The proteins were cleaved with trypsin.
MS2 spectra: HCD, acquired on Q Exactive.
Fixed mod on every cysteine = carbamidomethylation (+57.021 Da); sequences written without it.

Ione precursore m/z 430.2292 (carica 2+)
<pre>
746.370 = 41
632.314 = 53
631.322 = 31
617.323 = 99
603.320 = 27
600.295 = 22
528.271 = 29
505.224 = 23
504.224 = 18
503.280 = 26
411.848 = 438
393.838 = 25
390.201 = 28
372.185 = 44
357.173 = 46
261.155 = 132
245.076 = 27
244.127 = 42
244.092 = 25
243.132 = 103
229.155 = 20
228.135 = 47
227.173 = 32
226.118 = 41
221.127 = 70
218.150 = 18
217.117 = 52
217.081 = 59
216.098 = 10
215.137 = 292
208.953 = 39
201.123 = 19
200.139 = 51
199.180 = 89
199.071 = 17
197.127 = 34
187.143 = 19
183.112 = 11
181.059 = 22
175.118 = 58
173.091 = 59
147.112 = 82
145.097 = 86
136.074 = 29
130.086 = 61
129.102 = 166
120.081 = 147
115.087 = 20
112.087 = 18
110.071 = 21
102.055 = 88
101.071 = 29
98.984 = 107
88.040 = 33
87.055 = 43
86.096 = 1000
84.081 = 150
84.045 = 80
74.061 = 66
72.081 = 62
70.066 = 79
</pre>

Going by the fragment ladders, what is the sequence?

Precursor m/z 430.2292 at 2+ works out to 858.444 Da neutral mass.

y series | from C-terminus | start H2O + H+ (19.018):
y1 147.112: +128.094 = K
y2 261.155: +114.043 = N
y3 390.201: +129.046 = E
y4 503.280: +113.079 = L/I
y5 617.323: +114.043 = N
y6 746.370: +129.047 = E
Taking the last y ion from MH+ leaves 113.08 = L/I

Series: b; read from: N-terminus; start: a proton (1.007):
b2 243.132: +242.125 = tentatively E + L/I, or K + N, order unknown
b3 357.173: +114.041 = N

So the match is LENLENK, and its mass works out to 858.445 Da. The masses do not tell L from I, so that choice is not read from the ladders.

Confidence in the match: 99%
Annotation:
immonium E-H2O 84.045
immonium K-NH3 84.081
immonium L/I 86.096
immonium N 87.055
immonium E 102.055
y_1-H2O 129.102
y_1-NH3 130.086
y_1 147.112
internal-NL-CO 200.139
a_2 215.137
internal-EN-CO 216.098
internal-NL 228.135
b_2 243.132
internal-EN 244.092
y_2-NH3 244.127
y_2 261.155
b_3 357.173
y_3-H2O 372.185
y_3 390.201
y_4 503.280
y_5-NH3 600.295
y_5 617.323
y_6 746.370